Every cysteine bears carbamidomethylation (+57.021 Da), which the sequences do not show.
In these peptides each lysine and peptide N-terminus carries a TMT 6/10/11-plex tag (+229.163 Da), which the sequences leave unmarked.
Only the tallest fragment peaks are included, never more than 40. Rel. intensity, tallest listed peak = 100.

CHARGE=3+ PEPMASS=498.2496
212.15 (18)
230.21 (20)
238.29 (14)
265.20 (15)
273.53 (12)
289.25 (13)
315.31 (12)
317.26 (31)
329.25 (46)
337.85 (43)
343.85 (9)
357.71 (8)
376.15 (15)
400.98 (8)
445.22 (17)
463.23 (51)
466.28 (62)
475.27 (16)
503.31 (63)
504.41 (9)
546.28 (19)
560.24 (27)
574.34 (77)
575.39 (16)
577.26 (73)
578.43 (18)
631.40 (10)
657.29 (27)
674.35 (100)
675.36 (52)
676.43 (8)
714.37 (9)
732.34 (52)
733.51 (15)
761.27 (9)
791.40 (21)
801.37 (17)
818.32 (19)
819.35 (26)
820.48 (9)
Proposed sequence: SWATGSPNSSNR
Est. probability: 99%
Mass error: +0.0 ppm | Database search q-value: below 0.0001 | Species: Mus musculus | Observed mass: 1491.727 Da
Ion assignments:
  376.15 y3
  463.23 y4
  577.26 y5
  674.35 y6
  337.85 y6++
  761.27 y7
  818.32 y8
  317.26 b1
  503.31 b2
  574.34 b3
  732.34 b5
  819.35 b6
  445.22 y4-H2O
  560.24 y5-NH3
  714.37 b5-H2O
  475.27 a2
  546.28 a3
  657.29 y6-NH3 or b4-H2O
  801.37 b6-H2O or y8-NH3
  504.41 b2 13C
  575.39 b3 13C
  578.43 y5 13C
  733.51 b5 13C
  820.48 b6 13C

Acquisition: The biological source of the sample is Mus musculus. Protease: trypsin. Spectra were acquired on Orbitrap Eclipse. Expect fragment mass errors of up to 0.5 m/z.